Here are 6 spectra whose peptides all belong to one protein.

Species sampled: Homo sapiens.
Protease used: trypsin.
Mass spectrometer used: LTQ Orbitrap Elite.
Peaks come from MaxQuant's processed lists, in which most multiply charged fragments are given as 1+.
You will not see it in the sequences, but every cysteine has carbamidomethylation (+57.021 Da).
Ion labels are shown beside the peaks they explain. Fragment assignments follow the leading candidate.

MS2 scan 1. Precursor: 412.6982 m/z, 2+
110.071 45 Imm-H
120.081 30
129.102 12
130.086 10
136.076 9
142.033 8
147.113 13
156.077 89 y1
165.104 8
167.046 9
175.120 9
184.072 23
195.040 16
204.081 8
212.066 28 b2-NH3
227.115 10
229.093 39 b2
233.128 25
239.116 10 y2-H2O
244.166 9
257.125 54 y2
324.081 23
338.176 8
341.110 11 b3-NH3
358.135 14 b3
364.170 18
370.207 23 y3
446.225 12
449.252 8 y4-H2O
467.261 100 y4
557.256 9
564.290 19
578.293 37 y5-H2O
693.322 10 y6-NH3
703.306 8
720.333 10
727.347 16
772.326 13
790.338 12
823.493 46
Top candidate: NNEPLTH - 99%

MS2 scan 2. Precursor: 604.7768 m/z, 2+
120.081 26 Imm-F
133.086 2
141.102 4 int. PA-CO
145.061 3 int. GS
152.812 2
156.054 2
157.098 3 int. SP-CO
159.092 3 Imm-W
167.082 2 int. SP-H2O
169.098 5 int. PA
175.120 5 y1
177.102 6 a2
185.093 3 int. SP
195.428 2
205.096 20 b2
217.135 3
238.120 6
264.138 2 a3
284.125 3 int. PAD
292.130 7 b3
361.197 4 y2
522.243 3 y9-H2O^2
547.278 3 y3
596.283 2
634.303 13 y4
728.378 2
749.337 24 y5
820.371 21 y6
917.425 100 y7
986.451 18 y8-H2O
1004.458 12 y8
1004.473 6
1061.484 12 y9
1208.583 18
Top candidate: FGSPADSWWR - 99%

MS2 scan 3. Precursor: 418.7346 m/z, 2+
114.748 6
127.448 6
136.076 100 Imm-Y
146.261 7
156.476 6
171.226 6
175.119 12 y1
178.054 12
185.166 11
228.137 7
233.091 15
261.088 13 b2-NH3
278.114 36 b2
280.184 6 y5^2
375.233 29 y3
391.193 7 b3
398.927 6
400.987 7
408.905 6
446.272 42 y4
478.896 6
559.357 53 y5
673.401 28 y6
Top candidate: YNLASLR - 99%

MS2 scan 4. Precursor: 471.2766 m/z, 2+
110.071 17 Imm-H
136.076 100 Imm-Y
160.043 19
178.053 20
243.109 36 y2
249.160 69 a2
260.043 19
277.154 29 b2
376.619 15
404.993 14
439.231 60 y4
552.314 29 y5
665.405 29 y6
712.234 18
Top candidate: YLILPVHS - 99%

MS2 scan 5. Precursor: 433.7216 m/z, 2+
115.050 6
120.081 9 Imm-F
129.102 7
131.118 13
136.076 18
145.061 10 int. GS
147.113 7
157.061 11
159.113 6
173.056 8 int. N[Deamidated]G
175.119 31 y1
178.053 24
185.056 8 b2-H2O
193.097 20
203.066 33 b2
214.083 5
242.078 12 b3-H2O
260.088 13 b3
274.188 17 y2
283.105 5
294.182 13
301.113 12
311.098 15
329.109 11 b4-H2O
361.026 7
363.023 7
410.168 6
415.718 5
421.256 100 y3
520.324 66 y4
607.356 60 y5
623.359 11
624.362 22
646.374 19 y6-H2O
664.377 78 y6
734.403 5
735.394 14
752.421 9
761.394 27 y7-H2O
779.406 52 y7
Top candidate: SN[Deamidated]GSVFVR - 95%

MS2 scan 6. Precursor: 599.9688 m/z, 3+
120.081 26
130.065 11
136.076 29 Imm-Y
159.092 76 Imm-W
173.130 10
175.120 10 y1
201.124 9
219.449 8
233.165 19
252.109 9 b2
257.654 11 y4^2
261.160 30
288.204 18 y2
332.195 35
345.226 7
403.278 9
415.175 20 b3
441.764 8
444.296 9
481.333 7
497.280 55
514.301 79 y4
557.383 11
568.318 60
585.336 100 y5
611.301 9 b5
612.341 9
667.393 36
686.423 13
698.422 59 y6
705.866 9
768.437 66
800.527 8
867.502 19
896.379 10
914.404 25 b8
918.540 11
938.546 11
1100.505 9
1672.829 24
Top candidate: NHYPVESSWIAPELR - 99%

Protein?
ATP-dependent RNA helicase DHX30 (DHX30, Q7L2E3).

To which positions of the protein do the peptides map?
FGSPADSWWR (146-155), NNEPLTH (321-327), YNLASLR (330-336), NHYPVESSWIAPELR (363-377), YLILPVHS (699-706), SNGSVFVR (1082-1089).

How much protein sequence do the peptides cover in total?
That is 55 of 1194 residues, so 5%.